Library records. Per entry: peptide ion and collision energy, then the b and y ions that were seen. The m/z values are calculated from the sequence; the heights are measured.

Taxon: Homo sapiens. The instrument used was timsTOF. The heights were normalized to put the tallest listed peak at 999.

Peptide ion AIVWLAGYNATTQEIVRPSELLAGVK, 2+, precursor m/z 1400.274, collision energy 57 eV
1160.610 <356> "b11+";
1069.636 <602> "y10+";
1059.562 <807> "b10+";
913.535 <999> "y9+";
583.360 <602> "b5+";
470.276 <780> "b4+"

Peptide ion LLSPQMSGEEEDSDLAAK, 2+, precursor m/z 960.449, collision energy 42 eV
1606.690 <213> "y15+";
1381.579 <235> "y13+";
1316.568 <610> "b12+";
1250.538 <323> "y12+";
1201.541 <287> "b11+";
1163.506 <463> "y11+";
1106.485 <397> "y10+";
977.442 <426> "y9+";
943.455 <382> "b9+";
848.400 <735> "y8+";
757.391 <338> "b7+";
719.357 <551> "y7+";
670.359 <455> "b6+";
604.330 <602> "y6+";
539.319 <411> "b5+";
227.175 <999> "b2+"

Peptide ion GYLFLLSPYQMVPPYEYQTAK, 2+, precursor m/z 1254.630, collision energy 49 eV
1412.728 <333> "b12+";
1326.640 <482> "y11+";
1313.660 <315> "b11+";
1195.599 <254> "y10+";
1182.619 <272> "b10+";
1096.531 <999> "y9+";
1054.561 <736> "b9+";
999.478 <491> "y8+";
902.425 <508> "y7+";
794.445 <648> "b7+";
739.362 <631> "y6+";
707.413 <491> "b6+";
610.320 <315> "y5+";
594.329 <473> "b5+";
481.245 <193> "b4+";
447.256 <254> "y4+";
319.198 <833> "y3+"

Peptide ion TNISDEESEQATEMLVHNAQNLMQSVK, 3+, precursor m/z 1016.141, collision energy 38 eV
1565.627 <95> "b14+";
1434.587 <232> "b13+";
1416.163 <111> "y25++";
1368.705 <109> "y12+";
1359.621 <999> "y24++";
1316.105 <245> "y23++";
1305.544 <70> "b12+";
1293.576 <148> "b23++";
1269.637 <95> "y11+";
1258.591 <286> "y22++";
1228.056 <114> "b22++";
1204.496 <132> "b11+";
1194.070 <381> "y21++";
1171.514 <266> "b21++";
1133.459 <111> "b10+";
1132.578 <141> "y10+";
1129.549 <400> "y20++";
1114.492 <456> "b20++";
1086.033 <293> "y19++";
1050.463 <164> "b19++";
1021.512 <227> "y18++";
1018.535 <114> "y9+";
1014.944 <223> "b18++";
1005.401 <166> "b9+";
957.923 <275> "b17++";
957.482 <272> "y17++";
947.498 <170> "y8+";
921.964 <316> "y16++";
876.358 <247> "b8+";
871.440 <204> "y15++";
819.439 <170> "y7+";
806.919 <304> "y14++";
789.326 <425> "b7+";
741.398 <218> "y13++";
705.396 <114> "y6+";
684.856 <179> "y12++";
660.284 <701> "b6+";
635.322 <259> "y11++";
592.312 <136> "y5+";
531.241 <438> "b5+";
461.272 <200> "y4+";
416.214 <634> "b4+";
333.213 <316> "y3+";
329.182 <985> "b3+";
216.098 <252> "b2+"

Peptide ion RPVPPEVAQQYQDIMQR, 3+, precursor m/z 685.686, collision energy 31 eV
1280.605 <280> "y10+";
1265.664 <251> "b11+";
1209.568 <333> "y9+";
1102.600 <290> "b10+";
1081.510 <685> "y8+";
974.542 <594> "b9+";
953.451 <657> "y7+";
851.914 <492> "y14++";
846.483 <690> "b8+";
790.388 <608> "y6+";
775.446 <912> "b7+";
754.878 <376> "b13++";
697.365 <579> "b12++";
690.340 <391> "y11++";
676.378 <632> "b6+";
662.329 <517> "y5+";
640.806 <454> "y10++";
633.336 <391> "b11++";
605.288 <241> "y9++";
551.804 <999> "b10++";
547.302 <241> "y4+";
541.258 <816> "y8++";
487.775 <517> "b9++";
477.229 <767> "y7++";
450.282 <203> "b4+";
434.218 <579> "y3+";
423.745 <468> "b8++";
388.227 <637> "b7++";
353.230 <333> "b3+";
303.178 <333> "y2+"

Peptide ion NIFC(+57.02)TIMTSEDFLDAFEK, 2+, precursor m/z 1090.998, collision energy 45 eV
1646.762 <384> "y14+";
1545.714 <669> "y13+";
1432.630 <562> "y12+";
1312.555 <375> "b11+";
1301.590 <294> "y11+";
1200.542 <277> "y10+";
1113.510 <384> "y9+";
984.467 <375> "y8+";
981.453 <642> "b8+";
749.365 <508> "b6+";
722.372 <553> "y6+";
636.281 <651> "b5+";
609.288 <366> "y5+";
535.233 <428> "b4+";
494.261 <410> "y4+";
423.224 <999> "y3+";
375.203 <562> "b3+"

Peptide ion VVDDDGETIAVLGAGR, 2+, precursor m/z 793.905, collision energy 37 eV
1114.526 <662> "b11+";
857.520 <630> "y9+";
730.289 <956> "b7+";
572.352 <912> "y6+";
473.283 <999> "y5+";
360.199 <489> "y4+"

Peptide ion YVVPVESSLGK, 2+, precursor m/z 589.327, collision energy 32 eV
1014.583 <81> "y10+";
915.515 <119> "y9+";
816.446 <999> "y8+";
719.393 <46> "y7+";
620.325 <176> "y6+";
558.329 <86> "b5+";
491.282 <84> "y5+";
404.250 <176> "y4+";
362.207 <81> "b3+";
263.139 <397> "b2+"

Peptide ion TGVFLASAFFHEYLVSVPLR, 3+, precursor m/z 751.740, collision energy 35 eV
1212.674 <405> "y10+";
1076.583 <447> "y19++";
1075.615 <398> "y9+";
1048.072 <472> "y18++";
998.538 <190> "y17++";
946.572 <950> "y8+";
925.004 <999> "y16++";
868.462 <821> "y15++";
832.943 <717> "y14++";
789.427 <680> "y13++";
783.509 <533> "y7+";
753.909 <680> "y12++";
735.856 <190> "b13++";
676.366 <411> "b7+";
670.425 <846> "y6+";
606.840 <784> "y10++";
589.334 <429> "b6+";
571.356 <282> "y5+";
518.297 <227> "b5+";
484.324 <306> "y4+";
405.213 <772> "b4+";
392.258 <478> "y7++";
385.256 <576> "y3+";
258.145 <662> "b3+"

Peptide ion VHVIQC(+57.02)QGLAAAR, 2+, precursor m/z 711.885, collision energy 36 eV
1186.636 <172> "y11+";
1106.578 <177> "b10+";
1087.568 <254> "y10+";
1035.540 <355> "b9+";
974.484 <573> "y9+";
846.425 <436> "y8+";
737.376 <446> "b6+";
686.394 <330> "y7+";
577.346 <558> "b5+";
558.336 <593> "y6+";
449.287 <294> "b4+";
388.230 <461> "y4+";
336.203 <999> "b3+";
317.193 <588> "y3+";
237.135 <340> "b2+"

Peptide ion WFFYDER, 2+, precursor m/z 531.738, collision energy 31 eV
876.389 <397> "y6+";
729.320 <999> "y5+";
644.287 <433> "b4+";
582.252 <411> "y4+";
481.223 <224> "b3+";
419.188 <292> "y3+";
334.155 <224> "b2+";
304.162 <728> "y2+"

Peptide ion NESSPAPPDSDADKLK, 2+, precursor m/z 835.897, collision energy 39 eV
1283.502 <999> "b13+";
1253.637 <960> "y12+";
1156.584 <480> "y11+";
1085.547 <627> "y10+";
988.495 <403> "y9+";
895.379 <519> "b9+";
776.415 <380> "y7+";
683.299 <674> "b7+";
586.247 <325> "b6+";
574.356 <511> "y5+";
515.210 <488> "b5+";
503.319 <441> "y4+";
418.157 <596> "b4+";
388.292 <697> "y3+"

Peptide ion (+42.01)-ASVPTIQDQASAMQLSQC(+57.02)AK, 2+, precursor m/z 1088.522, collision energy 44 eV
1583.773 <795> "b15+";
1565.705 <677> "y14+";
1342.631 <505> "b13+";
1322.619 <354> "y12+";
1194.561 <849> "y11+";
1140.553 <913> "b11+";
1123.523 <311> "y10+";
1053.521 <473> "b10+";
982.484 <580> "b9+";
965.454 <666> "y8+";
854.425 <269> "b8+";
834.414 <827> "y7+";
739.398 <634> "b7+";
706.355 <967> "y6+";
611.340 <473> "b6+";
593.271 <505> "y5+";
506.239 <999> "y4+";
378.181 <892> "y3+";
201.087 <709> "b2+"

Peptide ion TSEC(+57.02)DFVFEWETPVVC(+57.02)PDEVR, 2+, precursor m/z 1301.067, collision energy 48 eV
1615.742 <201> "y13+";
1531.605 <375> "b12+";
1486.699 <319> "y12+";
1430.557 <416> "b11+";
1301.514 <916> "b10+";
1300.620 <562> "y11+";
1171.578 <257> "y10+";
1115.435 <708> "b9+";
1070.530 <506> "y9+";
986.392 <416> "b8+";
973.477 <333> "y8+";
874.409 <250> "y7+";
839.324 <312> "b7+";
775.340 <999> "y6+";
740.256 <402> "b6+";
615.310 <381> "y5+";
593.187 <347> "b5+";
478.160 <680> "b4+";
403.230 <437> "y3+";
274.187 <493> "y2+"